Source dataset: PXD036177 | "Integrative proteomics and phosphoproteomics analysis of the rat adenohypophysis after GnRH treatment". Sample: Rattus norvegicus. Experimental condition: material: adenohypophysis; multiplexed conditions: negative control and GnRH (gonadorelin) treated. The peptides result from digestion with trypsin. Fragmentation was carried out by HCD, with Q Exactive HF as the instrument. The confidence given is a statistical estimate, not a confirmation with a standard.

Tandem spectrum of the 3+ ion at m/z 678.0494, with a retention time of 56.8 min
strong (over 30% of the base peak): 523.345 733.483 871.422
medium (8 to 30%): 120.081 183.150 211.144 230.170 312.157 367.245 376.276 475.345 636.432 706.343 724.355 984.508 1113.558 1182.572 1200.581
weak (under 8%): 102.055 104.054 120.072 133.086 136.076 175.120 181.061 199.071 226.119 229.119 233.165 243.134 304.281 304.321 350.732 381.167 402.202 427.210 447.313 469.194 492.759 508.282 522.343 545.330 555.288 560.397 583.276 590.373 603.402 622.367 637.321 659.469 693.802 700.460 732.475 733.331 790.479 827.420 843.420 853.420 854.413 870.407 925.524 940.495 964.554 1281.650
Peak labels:
- y1 +K[TMT6plex], 376.276
- y2 +F, 523.345
- y3 +L, 636.432
- y4 +P, 733.483
- y4²⁺, 367.245
- b2 +[TMT6plex]-MF, 508.282
- b3 +E, 637.321
- b4 +S, 724.355
- b5 +F, 871.422
- b6 +I, 984.508
- b7 +E, 1113.558
- b8 +S, 1200.581
- b4-H2O, 706.343
- b5-H2O, 853.420
- b8-H2O, 1182.572
- b9-H2O, 1281.650
- PL-CO internal, 183.150
- PL internal, 211.144
- IE internal, 243.134
- imm(E), 102.055
- imm(M), 104.054
- imm(F), 120.081
- cleaved tag, 230.170
Possible identities:
- [TMT6plex]-MFESFIESVPLFK[TMT6plex] | 0.99
Molecular formula: C92[13C]8H152N16[15N]2O24S
Calculated mass: 2031.1157 Da
Explained intensity: 75%
Backbone bonds with an ion: 11 of 12
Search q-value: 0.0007
From protein: cAMP-dependent protein kinase type II-alpha regulatory subunit (Prkar2a, P12368)
Residues: 248-260
Neutral mass: 2031.126 Da